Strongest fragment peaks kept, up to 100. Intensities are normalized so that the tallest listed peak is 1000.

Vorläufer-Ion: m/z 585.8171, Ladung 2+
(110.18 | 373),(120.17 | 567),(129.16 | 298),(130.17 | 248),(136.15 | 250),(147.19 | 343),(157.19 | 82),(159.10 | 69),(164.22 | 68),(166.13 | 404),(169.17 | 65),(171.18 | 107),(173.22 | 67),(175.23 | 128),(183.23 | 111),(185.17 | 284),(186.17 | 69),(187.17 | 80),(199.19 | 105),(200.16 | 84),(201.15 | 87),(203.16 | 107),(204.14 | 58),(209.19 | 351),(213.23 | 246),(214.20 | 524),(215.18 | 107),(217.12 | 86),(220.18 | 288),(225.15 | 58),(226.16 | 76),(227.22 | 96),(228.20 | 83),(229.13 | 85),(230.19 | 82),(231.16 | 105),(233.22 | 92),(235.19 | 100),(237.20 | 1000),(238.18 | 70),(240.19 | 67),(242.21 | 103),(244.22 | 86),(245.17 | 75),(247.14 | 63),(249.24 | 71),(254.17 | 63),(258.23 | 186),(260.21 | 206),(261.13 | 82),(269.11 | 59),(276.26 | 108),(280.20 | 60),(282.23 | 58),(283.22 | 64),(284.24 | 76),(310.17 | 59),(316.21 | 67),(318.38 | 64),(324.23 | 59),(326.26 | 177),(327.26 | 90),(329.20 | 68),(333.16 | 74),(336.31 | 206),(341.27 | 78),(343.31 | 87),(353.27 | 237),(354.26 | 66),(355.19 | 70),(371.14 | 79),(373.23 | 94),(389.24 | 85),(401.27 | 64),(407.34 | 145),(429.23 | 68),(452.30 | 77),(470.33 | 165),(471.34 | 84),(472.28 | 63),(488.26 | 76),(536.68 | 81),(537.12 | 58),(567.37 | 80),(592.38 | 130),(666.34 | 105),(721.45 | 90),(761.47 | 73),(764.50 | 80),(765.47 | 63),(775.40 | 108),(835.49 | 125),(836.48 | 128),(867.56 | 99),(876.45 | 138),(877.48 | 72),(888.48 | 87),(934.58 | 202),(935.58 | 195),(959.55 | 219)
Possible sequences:
1) VHVNEGQFLK	0.99
Elemental formula: C53H83N15O15
Theoretical neutral mass: 1169.6193 Da
Explained intensity: 32%
Bond coverage: 7 of 9
From protein: Hexamerin 110 (Hex110, A0A7M6UMR7)
Location: 129-138
Organism: Apis mellifera
Assigned peaks:
m/z 110.18: imm(H)
m/z 120.17: imm(F)
m/z 129.16: y1-H2O
m/z 147.19: y1
m/z 209.19: a2
m/z 237.20: b2
m/z 242.21: y2-H2O
m/z 260.21: y2
m/z 318.38: b3-H2O
m/z 336.31: b3
m/z 407.34: y3
m/z 592.38: y5
m/z 721.45: y6
m/z 764.50: b7
m/z 835.49: y7
m/z 934.58: y8

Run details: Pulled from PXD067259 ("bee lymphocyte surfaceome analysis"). Species of origin: Apis mellifera. Conditions of this sample: material: hemocytes; extract: cell-surface tryptic shaving peptides. Protease for the digest: trypsin. Measured on Orbitrap Exploris 240 (HCD). Low-resolution MS/MS; allow 0.5 m/z on fragment masses.